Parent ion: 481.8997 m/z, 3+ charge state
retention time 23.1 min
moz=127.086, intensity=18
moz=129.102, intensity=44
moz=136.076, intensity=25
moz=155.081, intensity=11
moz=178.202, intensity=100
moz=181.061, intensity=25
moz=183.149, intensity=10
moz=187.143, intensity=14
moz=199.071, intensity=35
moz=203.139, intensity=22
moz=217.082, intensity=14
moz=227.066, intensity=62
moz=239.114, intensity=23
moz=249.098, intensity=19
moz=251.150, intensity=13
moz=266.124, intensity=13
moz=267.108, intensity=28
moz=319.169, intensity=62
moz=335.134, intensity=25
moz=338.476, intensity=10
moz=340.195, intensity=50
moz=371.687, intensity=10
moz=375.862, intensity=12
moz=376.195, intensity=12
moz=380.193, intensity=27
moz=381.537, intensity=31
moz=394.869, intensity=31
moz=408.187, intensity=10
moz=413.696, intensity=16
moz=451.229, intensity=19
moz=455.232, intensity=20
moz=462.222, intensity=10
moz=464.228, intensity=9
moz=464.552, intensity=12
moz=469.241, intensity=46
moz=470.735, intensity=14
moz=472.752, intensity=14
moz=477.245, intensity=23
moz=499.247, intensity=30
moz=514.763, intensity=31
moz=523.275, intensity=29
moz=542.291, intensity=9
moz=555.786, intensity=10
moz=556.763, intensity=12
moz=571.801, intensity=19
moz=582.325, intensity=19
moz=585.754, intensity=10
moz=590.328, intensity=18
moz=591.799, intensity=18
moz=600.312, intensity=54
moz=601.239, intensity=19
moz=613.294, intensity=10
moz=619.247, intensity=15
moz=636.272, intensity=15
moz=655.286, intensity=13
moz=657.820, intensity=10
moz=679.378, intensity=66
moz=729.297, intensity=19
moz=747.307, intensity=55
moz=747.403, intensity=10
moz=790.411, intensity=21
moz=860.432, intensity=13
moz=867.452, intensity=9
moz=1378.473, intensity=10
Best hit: EDGPTHQPIEHLA
Match confidence: confident
Calculated monoisotopic mass: 1442.6790 Da | Precursor mass error: -1.2 ppm | Cleavages seen: 10 of 12 | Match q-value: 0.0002 | Measured neutral mass: 1442.677 Da | Residues the ladder does not order: H6-Q7, L12-A13
Interpreted peaks:
moz=127.086, intensity=18, ion=none
moz=129.102, intensity=44, ion=none
moz=136.076, intensity=25, ion=none
moz=155.081, intensity=11, ion=none
moz=178.202, intensity=100, ion=none
moz=181.061, intensity=25, ion=none
moz=183.149, intensity=10, ion=none
moz=187.143, intensity=14, ion=none
moz=199.071, intensity=35, ion=none
moz=203.139, intensity=22, ion=y2
moz=217.082, intensity=14, ion=a2
moz=227.066, intensity=62, ion=b2-H2O
moz=239.114, intensity=23, ion=none
moz=249.098, intensity=19, ion=none
moz=251.150, intensity=13, ion=none
moz=266.124, intensity=13, ion=none
moz=267.108, intensity=28, ion=none
moz=319.169, intensity=62, ion=none
moz=335.134, intensity=25, ion=none
moz=338.476, intensity=10, ion=none
moz=340.195, intensity=50, ion=y3
moz=371.687, intensity=10, ion=none
moz=375.862, intensity=12, ion=none
moz=376.195, intensity=12, ion=none
moz=380.193, intensity=27, ion=int. IEH
moz=381.537, intensity=31, ion=y10(3+)
moz=394.869, intensity=31, ion=none
moz=408.187, intensity=10, ion=none
moz=413.696, intensity=16, ion=none
moz=451.229, intensity=19, ion=y4-H2O
moz=455.232, intensity=20, ion=none
moz=462.222, intensity=10, ion=none
moz=464.228, intensity=9, ion=int. PTHQ
moz=464.552, intensity=12, ion=none
moz=469.241, intensity=46, ion=y4
moz=470.735, intensity=14, ion=none
moz=472.752, intensity=14, ion=y8(2+)
moz=477.245, intensity=23, ion=int. PIEH
moz=499.247, intensity=30, ion=none
moz=514.763, intensity=31, ion=y9-NH3(2+)
moz=523.275, intensity=29, ion=y9(2+)
moz=542.291, intensity=9, ion=none
moz=555.786, intensity=10, ion=none
moz=556.763, intensity=12, ion=none
moz=571.801, intensity=19, ion=y10(2+)
moz=582.325, intensity=19, ion=y5
moz=585.754, intensity=10, ion=none
moz=590.328, intensity=18, ion=int. PIEHL
moz=591.799, intensity=18, ion=y11-NH3(2+)
moz=600.312, intensity=54, ion=y11(2+)
moz=601.239, intensity=19, ion=none
moz=613.294, intensity=10, ion=none
moz=619.247, intensity=15, ion=b6-H2O
moz=636.272, intensity=15, ion=none
moz=655.286, intensity=13, ion=none
moz=657.820, intensity=10, ion=y12(2+)
moz=679.378, intensity=66, ion=y6
moz=729.297, intensity=19, ion=none
moz=747.307, intensity=55, ion=b7-H2O
moz=747.403, intensity=10, ion=none
moz=790.411, intensity=21, ion=y7-NH3
moz=860.432, intensity=13, ion=none
moz=867.452, intensity=9, ion=none
moz=1378.473, intensity=10, ion=none

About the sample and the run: Species sampled: Physcomitrium patens. Protease treatment was omitted before the peptides were measured. The instrument in this experiment was Q Exactive HF; ions were fragmented by HCD.